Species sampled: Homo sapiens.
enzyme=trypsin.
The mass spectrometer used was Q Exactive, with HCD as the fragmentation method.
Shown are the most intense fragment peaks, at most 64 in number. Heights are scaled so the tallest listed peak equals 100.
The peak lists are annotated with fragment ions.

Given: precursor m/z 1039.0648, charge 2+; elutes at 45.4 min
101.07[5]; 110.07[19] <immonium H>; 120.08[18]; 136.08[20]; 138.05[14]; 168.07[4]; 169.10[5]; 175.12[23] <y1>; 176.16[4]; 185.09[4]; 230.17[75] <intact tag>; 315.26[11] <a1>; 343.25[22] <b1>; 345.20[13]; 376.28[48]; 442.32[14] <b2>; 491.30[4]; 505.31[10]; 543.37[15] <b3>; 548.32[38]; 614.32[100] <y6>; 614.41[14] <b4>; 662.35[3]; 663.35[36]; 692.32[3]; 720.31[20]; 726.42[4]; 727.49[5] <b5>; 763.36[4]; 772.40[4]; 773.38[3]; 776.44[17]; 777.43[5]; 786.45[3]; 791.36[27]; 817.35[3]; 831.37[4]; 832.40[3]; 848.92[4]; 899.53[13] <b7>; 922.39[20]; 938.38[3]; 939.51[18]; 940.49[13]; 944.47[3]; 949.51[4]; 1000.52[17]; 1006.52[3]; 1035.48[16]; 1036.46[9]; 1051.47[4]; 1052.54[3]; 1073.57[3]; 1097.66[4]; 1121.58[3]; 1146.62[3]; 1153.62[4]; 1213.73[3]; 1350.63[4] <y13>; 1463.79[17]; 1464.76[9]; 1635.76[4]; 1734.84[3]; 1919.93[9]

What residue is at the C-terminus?
R, arginine.

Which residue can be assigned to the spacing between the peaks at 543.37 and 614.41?
The spacing comes out at 71.04. That corresponds to alanine (A), residue mass 71.04.

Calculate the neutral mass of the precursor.
Evaluating 2 × (m/z − 1.00728) gives 2076.115 Da.

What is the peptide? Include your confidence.
(+229.16)-LVTAIGDVVNHDPAVGDR
How sure: almost certain, 99%

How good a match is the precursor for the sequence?
Taking 1039.0656 as the calculated m/z, the error equals -0.8 ppm.

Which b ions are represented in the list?
b1, b2, b3, b4, b5 and b7.